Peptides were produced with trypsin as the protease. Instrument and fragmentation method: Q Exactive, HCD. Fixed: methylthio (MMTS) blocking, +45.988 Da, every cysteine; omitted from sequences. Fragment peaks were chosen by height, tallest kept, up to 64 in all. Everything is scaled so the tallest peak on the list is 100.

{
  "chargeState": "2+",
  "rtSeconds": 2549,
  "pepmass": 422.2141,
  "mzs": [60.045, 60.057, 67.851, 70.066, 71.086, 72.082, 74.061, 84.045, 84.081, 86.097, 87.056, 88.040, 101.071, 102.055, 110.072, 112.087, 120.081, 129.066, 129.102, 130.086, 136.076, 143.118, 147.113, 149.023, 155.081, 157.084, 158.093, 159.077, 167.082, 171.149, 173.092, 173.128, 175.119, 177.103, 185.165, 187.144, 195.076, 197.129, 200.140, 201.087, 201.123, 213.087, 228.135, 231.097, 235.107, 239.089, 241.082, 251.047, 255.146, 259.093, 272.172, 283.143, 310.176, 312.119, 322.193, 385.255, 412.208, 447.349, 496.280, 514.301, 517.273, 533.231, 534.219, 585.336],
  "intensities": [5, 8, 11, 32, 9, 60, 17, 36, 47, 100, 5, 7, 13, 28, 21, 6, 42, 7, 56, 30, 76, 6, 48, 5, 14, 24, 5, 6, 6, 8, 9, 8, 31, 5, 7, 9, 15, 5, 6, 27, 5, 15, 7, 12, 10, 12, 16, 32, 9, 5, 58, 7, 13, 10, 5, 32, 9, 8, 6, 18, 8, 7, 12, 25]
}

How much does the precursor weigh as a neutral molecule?
The expression (m/z − 1.00728) × 2 evaluates to 842.414 Da.

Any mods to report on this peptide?
No modification to report.

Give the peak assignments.
Imm-P 70.066; Imm-E-H2O 84.045; Imm-L/I 86.097; a1 102.055; Imm-R-NH3 112.087; y1-NH3 158.093; y1 175.119; a2 231.097; b2-H2O 241.082; y2-NH3 255.146; b2 259.093; y2 272.172; b3-H2O 312.119; y3 385.255; y4 514.301; y5 585.336

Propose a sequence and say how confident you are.
EEAEIPR [99%]

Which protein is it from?
Platelet-derived growth factor subunit A (PDGFA, P04085), residues 21 to 27.

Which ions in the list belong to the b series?
b2.

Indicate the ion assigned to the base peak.
The peak at m/z 86.097 is assigned to Imm-L/I, which represents the immonium ion of leucine or isoleucine.